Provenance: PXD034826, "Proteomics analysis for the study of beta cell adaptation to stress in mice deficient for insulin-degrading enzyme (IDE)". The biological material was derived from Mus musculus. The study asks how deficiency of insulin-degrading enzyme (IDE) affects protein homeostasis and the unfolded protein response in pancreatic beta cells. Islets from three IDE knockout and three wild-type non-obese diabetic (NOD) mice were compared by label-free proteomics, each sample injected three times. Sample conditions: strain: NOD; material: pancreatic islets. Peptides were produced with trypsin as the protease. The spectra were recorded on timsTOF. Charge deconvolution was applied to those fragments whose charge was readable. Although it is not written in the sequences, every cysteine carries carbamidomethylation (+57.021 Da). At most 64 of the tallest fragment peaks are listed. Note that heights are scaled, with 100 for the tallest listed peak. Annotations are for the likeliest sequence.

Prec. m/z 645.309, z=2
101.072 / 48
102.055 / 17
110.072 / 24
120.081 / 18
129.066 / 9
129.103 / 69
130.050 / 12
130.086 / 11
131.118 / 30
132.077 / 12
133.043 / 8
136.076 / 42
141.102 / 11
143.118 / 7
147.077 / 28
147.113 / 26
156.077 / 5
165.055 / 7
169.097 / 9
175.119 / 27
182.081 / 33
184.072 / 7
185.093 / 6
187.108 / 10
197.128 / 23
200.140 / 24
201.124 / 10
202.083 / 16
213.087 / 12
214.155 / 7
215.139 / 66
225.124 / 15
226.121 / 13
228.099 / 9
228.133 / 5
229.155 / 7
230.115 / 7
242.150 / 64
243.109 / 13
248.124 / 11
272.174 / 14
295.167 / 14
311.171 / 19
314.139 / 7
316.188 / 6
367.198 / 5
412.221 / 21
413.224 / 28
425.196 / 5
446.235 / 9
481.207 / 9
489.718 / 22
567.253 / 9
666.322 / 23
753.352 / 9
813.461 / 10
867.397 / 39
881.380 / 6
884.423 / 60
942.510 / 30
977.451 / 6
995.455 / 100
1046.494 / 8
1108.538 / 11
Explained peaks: 182.08 y1 | 295.17 y2 | 1046.49 y9 | 567.25 b5 | 666.32 b6 | 753.35 b7 | 867.40 b8 | 995.46 b9 | 1108.54 b10 | 226.12 b2-H2O | 425.20 b8-H2O^2+ | 977.45 b9-H2O | 489.72 b9-NH3^2+ | 101.07 imm(Q) | 110.07 imm(H) | 136.08 imm(Y)
Top hit: KDHADVSNQLY (0.99)
Formula: C55H84N16O20; Matched intensity: 32%; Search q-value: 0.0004; Taxon: Mus musculus; Specificity: one end was not made by the enzyme; Order not shown by the fragments: K1-D2, H3-D5